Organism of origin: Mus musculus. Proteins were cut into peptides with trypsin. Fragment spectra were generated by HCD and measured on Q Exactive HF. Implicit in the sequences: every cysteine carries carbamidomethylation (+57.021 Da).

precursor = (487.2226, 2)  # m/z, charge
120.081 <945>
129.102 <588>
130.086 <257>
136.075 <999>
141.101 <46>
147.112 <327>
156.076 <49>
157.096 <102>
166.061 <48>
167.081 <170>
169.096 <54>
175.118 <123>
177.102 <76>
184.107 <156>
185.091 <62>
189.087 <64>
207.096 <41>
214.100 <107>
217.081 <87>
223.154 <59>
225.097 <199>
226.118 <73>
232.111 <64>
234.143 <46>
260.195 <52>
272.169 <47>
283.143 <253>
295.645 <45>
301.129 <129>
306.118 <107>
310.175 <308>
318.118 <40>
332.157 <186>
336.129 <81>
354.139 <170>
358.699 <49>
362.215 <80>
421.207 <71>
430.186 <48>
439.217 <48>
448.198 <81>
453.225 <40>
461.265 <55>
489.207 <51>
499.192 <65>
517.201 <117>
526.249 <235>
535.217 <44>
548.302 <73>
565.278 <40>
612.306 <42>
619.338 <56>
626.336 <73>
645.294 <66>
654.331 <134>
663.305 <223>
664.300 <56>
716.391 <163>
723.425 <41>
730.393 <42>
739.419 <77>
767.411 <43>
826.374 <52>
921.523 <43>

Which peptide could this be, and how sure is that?
FYHSEYK - 99%

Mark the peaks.
- imm F, 120.081
- y1-H2O, 129.102
- y1-NH3, 130.086
- imm Y, 136.075
- y1, 147.112
- int(SE-CO), 189.087
- int(SE), 217.081
- int(HS), 225.097
- a2, 283.143
- int(YH), 301.129
- y2, 310.175
- y5++, 332.157
- int(HSE-H2O), 336.129
- int(HSE), 354.139
- y3-H2O, 421.207
- b3-H2O, 430.186
- y3, 439.217
- b3, 448.198
- int(YHSE), 517.201
- y4, 526.249
- y5-H2O, 645.294
- y5, 663.305
- y6, 826.374

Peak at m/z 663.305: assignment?
The peak at m/z 663.305 is assigned to y5, which represents the last 5 residues (HSEYK), charge 1+.

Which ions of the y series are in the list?
y1, y2, y3, y4, y5 and y6.

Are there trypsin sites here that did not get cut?
Count: 0.

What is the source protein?
Tip-associated protein (Nxf2, Q4ZGD8), residues 40 to 46.